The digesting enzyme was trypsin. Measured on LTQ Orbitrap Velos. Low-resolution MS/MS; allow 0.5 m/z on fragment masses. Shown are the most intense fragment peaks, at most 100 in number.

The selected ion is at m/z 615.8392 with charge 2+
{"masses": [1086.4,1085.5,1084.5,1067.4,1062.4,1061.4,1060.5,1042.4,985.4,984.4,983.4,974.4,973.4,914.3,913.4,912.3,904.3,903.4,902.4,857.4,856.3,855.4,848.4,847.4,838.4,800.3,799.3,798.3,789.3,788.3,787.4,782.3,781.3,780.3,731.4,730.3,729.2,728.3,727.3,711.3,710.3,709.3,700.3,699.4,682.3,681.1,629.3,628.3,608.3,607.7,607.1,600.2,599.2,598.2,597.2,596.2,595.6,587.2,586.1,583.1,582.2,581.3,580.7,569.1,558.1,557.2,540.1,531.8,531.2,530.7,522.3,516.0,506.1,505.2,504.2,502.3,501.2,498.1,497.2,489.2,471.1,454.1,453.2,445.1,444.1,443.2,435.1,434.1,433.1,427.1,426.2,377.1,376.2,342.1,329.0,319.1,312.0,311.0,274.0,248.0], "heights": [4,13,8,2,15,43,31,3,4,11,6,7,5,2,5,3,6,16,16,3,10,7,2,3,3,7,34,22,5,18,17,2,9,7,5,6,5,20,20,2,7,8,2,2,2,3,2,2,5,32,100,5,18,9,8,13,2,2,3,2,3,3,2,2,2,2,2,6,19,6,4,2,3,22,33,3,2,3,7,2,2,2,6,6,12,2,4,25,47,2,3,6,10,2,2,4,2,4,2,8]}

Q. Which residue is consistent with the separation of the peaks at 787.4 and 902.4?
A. A residue mass of 115.0, that of aspartate (D), matches the observed gap of 115.0.

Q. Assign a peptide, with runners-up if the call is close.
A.
1) AVSADGLLAGGATK (confidence 99%)

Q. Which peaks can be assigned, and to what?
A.
248.0 → y2
311.0 → b4-H2O
319.1 → y3
376.2 → y4
426.2 → b5-H2O
433.1 → y5
444.1 → b5
501.2 → b6
504.2 → y6
531.2 → y12^2
596.2 → b7-H2O
599.2 → y7-H2O
607.1 → precursor-H2O^2
607.7 → precursor-NH3^2
709.3 → b8-H2O
727.3 → b8
730.3 → y8
780.3 → b9-H2O
787.4 → y9
798.3 → b9
855.4 → b10
902.4 → y10
912.3 → b11
973.4 → y11
983.4 → b12
1042.4 → y12-H2O
1060.5 → y12
1084.5 → b13

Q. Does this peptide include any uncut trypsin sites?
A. No missed sites.